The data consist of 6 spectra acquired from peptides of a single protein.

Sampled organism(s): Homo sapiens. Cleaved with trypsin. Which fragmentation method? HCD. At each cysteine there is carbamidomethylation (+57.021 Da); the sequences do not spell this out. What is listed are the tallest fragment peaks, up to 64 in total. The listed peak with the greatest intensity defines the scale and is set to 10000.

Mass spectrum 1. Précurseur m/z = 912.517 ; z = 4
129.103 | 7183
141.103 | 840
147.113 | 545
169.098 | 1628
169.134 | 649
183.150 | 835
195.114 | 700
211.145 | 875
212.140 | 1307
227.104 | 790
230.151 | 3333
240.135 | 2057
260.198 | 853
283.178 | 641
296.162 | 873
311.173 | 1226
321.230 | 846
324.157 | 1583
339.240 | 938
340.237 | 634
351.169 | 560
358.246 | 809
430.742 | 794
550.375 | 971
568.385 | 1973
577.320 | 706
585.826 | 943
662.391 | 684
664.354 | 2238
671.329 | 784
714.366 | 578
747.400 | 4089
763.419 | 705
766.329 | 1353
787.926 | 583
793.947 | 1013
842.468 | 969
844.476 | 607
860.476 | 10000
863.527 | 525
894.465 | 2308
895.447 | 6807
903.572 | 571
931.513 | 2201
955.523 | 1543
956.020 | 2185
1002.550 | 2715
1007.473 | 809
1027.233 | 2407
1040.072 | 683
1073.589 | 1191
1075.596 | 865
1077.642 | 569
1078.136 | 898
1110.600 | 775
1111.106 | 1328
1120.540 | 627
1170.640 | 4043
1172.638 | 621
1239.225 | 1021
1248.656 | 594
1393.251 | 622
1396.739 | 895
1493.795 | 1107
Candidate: TKKPLPPTPEEDQILKKPLPPEPAAAPVSTSELK (prob. 99%)
Peaks accounted for:
147.113: y1
260.198: y2
577.320: y5
664.354: y6
763.419: y7
860.476: y8
430.742: y8^2
931.513: y9
1002.550: y10
1073.589: y11
1170.640: y12
585.826: y12^2
1396.739: y14
1493.795: y15
747.400: y15^2
1027.233: y29^3
230.151: b2
358.246: b3
568.385: b5
787.926: b14^2
844.476: b15^2
1077.642: b19^2
129.103: y1-H2O
842.468: y8-H2O
212.140: b2-H2O
340.237: b3-H2O
550.375: b5-H2O
141.103: int PA-CO
169.098: int PA
183.150: int PL-CO
195.114: int PP
211.145: int PL
227.104: int PE
240.135: int PAA
296.162: int PPT
311.173: int PAAA
324.157: int PPE
339.240: int KPL
1078.136: b19^2 iso1

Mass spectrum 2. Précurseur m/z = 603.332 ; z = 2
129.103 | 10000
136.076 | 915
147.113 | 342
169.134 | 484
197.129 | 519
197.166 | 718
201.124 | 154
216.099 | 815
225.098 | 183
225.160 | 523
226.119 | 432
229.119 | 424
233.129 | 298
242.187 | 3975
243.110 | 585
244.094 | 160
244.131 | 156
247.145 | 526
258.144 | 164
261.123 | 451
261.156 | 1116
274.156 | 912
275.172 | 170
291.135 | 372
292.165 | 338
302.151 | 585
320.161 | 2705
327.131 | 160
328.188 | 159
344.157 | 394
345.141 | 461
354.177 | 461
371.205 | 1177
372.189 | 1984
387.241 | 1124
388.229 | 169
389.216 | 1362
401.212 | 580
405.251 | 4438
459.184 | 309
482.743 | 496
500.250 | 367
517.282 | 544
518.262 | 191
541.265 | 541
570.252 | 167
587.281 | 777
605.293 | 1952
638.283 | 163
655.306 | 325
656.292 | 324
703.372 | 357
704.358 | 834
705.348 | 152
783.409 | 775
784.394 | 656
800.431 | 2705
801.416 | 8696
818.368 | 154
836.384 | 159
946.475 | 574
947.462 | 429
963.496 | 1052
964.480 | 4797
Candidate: LKYPVSQ(+0.98)QNK (prob. 99%)
Peaks accounted for:
147.113: y1
261.156: y2
389.216: y3
518.262: y4
605.293: y5
704.358: y6
801.416: y7
401.212: y7^2
964.480: y8
482.743: y8^2
242.187: b2
405.251: b3
129.103: y1-H2O
244.131: y2-NH3
371.205: y3-H2O
372.189: y3-NH3
500.250: y4-H2O
587.281: y5-H2O
783.409: y7-H2O
784.394: y7-NH3
946.475: y8-H2O
947.462: y8-NH3
225.160: b2-NH3
387.241: b3-H2O
388.229: b3-NH3
800.431: b7-NH3
169.134: int PV-CO
197.129: int PV
233.129: int YP-CO
243.110: int QN
261.123: int YP
292.165: int KY
327.131: int SQ(+0.98)Q-H2O
345.141: int SQ(+0.98)Q
459.184: int SQ(+0.98)QN
541.265: int PVSQ(+0.98)Q
655.306: int PVSQ(+0.98)QN
136.076: imm. Y

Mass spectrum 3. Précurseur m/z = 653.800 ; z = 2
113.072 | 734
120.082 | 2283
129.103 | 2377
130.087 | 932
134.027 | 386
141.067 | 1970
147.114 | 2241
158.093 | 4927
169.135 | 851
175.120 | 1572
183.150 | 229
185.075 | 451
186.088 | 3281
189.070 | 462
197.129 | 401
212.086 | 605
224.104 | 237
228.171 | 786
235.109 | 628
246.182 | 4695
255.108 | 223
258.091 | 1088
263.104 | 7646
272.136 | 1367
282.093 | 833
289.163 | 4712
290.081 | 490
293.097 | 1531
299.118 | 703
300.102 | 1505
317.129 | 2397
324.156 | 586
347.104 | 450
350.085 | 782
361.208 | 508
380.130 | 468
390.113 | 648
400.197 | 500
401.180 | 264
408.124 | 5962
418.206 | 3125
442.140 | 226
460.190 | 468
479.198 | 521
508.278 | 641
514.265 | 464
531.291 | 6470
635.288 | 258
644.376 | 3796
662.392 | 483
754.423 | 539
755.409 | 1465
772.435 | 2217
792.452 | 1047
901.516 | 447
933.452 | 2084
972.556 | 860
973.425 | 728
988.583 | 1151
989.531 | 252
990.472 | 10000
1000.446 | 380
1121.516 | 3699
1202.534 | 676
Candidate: NAMGCQ(+0.98)ILENR (prob. 99%)
Peaks accounted for:
175.120: y1
289.163: y2
418.206: y3
531.291: y4
644.376: y5
933.452: y7
990.472: y8
1121.516: y9
186.088: b2
317.129: b3
272.136: y2-NH3
400.197: y3-H2O
401.180: y3-NH3
514.265: y4-NH3
755.409: y6-H2O
299.118: b3-H2O
300.102: b3-NH3
158.093: a2
189.070: int MG
290.081: int CQ(+0.98)
347.104: int GCQ(+0.98)
460.190: int GCQ(+0.98)I
Apparently also in the isolation window: KPLPPEPAAAPVSTSELKK/3 at m/z 654.04, with y1 147.114, b6 662.392, y7 792.452, b9 901.516, b10 972.556

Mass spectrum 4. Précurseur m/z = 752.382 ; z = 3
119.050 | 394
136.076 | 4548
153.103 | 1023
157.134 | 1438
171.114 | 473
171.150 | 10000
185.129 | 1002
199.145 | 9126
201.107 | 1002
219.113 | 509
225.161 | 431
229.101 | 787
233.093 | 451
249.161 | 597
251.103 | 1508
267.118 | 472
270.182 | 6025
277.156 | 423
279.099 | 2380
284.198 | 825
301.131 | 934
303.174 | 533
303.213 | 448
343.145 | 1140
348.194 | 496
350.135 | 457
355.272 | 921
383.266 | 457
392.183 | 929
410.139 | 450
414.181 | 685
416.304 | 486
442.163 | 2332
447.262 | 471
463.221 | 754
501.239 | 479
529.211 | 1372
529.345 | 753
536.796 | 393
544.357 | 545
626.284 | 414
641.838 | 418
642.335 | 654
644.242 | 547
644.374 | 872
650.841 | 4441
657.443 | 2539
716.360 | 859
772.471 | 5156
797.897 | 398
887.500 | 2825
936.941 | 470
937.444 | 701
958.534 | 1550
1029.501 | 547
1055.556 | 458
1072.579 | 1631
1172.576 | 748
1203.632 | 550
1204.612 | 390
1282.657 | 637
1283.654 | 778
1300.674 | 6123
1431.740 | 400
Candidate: VVALYDYMPMNAN(+0.98)DLQLRK (prob. 99%)
Peaks accounted for:
303.213: y2
416.304: y3
544.357: y4
657.443: y5
772.471: y6
887.500: y7
958.534: y8
1072.579: y9
536.796: y9^2
1203.632: y10
1300.674: y11
650.841: y11^2
716.360: y12^2
797.897: y13^2
936.941: y15^2
199.145: b2
270.182: b3
383.266: b4
1055.556: y9-NH3
1282.657: y11-H2O
1283.654: y11-NH3
641.838: y11-H2O^2
642.335: y11-NH3^2
937.444: b8-H2O
171.150: a2
355.272: a4
157.134: int AL-CO
171.114: int VA
185.129: int AL
201.107: int MP-CO
229.101: int MP
249.161: int LY-CO
251.103: int YD-CO
277.156: int LY
279.099: int YD
284.198: int VAL
343.145: int PMN
348.194: int ALY
392.183: int LYD
410.139: int DYM
414.181: int PMNA
442.163: int YDY
447.262: int VALY
463.221: int ALYD
529.211: int PMNAN(+0.98)
136.076: imm. Y

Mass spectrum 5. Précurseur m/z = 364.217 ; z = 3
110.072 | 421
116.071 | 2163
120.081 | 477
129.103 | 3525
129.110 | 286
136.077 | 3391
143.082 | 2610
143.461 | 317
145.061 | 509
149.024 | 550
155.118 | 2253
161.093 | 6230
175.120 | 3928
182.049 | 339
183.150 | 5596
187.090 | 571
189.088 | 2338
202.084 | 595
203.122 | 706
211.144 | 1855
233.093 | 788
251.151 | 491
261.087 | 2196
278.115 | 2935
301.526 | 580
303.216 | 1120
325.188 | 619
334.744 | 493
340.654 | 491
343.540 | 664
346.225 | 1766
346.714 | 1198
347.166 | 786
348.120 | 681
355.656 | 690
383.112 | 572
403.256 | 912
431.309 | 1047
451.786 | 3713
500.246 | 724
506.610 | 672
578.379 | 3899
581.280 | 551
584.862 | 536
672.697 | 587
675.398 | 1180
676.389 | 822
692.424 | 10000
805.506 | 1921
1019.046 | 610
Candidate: TSPLNFKKR (prob. 99%)
Peaks accounted for:
175.120: y1
303.216: y2
431.309: y3
578.379: y4
692.424: y5
346.714: y5^2
805.506: y6
403.256: y6^2
451.786: y7^2
301.526: y7^3
189.088: b2
675.398: y5-NH3
161.093: a2
183.150: int PL-CO
211.144: int PL
325.188: int PLN
120.081: imm. F

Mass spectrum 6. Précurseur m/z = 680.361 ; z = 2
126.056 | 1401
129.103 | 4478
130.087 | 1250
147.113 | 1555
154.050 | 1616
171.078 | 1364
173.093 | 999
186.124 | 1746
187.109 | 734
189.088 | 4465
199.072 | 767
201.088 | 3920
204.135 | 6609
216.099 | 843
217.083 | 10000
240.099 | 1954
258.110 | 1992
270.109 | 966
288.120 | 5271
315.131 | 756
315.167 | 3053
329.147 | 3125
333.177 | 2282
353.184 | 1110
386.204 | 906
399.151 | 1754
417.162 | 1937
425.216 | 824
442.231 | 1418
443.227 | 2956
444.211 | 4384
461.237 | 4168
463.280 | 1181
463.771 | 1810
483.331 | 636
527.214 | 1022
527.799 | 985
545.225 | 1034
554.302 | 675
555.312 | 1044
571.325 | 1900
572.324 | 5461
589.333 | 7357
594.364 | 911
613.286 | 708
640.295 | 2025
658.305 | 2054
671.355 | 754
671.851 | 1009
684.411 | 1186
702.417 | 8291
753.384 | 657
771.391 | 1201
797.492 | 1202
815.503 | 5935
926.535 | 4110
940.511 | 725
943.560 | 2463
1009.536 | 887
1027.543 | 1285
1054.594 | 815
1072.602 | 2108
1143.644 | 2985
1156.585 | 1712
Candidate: SQ(+0.98)AEQLLKQEGK (prob. 99%)
Peaks accounted for:
147.113: y1
204.135: y2
333.177: y3
461.237: y4
589.333: y5
702.417: y6
815.503: y7
943.560: y8
1072.602: y9
1143.644: y10
572.324: y10^2
217.083: b2
288.120: b3
417.162: b4
545.225: b5
658.305: b6
771.391: b7
1027.543: b9
1156.585: b10
129.103: y1-H2O
130.087: y1-NH3
186.124: y2-H2O
187.109: y2-NH3
315.167: y3-H2O
443.227: y4-H2O
444.211: y4-NH3
571.325: y5-H2O
684.411: y6-H2O
797.492: y7-H2O
926.535: y8-NH3
463.280: y8-H2O^2
463.771: y8-NH3^2
1054.594: y9-H2O
527.799: y9-H2O^2
199.072: b2-H2O
270.109: b3-H2O
399.151: b4-H2O
527.214: b5-H2O
640.295: b6-H2O
753.384: b7-H2O
1009.536: b9-H2O
189.088: a2
671.355: precursor-H2O^2
671.851: precursor-NH3^2
173.093: int Q(+0.98)A-CO
201.088: int Q(+0.98)A
240.099: int EQ-H2O
258.110: int EQ
315.131: int QEG
329.147: int AEQ
386.204: int KQE
442.231: int AEQL
483.331: int QLLK

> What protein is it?
Tyrosine-protein kinase BTK (BTK, Q06187).

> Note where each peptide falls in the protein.
TSPLNFKKR (20-28), NAMGCQILENR (161-171), TKKPLPPTPEEDQILKKPLPPEPAAAPVSTSELK (184-217), VVALYDYMPMNANDLQLRK (219-237), SQAEQLLKQEGK (289-300), LKYPVSQQNK (373-382).

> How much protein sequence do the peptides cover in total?
95 of 659 residues (14%).